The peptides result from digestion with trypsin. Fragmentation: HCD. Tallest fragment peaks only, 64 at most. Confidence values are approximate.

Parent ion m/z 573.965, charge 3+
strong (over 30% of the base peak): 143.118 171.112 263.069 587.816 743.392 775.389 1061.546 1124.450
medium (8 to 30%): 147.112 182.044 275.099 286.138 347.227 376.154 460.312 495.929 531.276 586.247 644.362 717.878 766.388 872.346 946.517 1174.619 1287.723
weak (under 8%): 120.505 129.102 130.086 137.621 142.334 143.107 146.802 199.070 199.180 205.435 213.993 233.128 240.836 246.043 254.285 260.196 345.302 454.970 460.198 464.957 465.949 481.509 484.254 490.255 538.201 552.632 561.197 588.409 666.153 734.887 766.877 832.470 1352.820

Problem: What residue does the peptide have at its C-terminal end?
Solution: K = lysine.

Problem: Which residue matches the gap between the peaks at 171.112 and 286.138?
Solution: That is a gap of 115.026, so it matches aspartate (D) (residue mass 115.027).

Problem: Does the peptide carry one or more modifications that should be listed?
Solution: Yes. On the peptide: oxidation on M4.

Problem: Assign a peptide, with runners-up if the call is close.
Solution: {"AVDM(ox)LLDNEDKISIK": "99%"}

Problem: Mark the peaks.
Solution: 147.11 -> y1 | 260.20 -> y2 | 347.23 -> y3 | 460.31 -> y4 | 588.41 -> y5 | 832.47 -> y7 | 946.52 -> y8 | 1061.55 -> y9 | 531.28 -> y9(2+) | 1174.62 -> y10 | 587.82 -> y10(2+) | 1287.72 -> y11 | 644.36 -> y11(2+) | 717.88 -> y12(2+) | 775.39 -> y13(2+) | 171.11 -> b2 | 286.14 -> b3 | 129.10 -> y1-H2O | 130.09 -> y1-NH3 | 743.39 -> y13-CH4SO(2+) | 766.39 -> y13-H2O(2+) | 766.88 -> y13-NH3(2+) | 143.12 -> a2 | 552.63 -> precursor-CH4SO(3+) | 263.07 -> DM(ox) internal | 376.15 -> DM(ox)L internal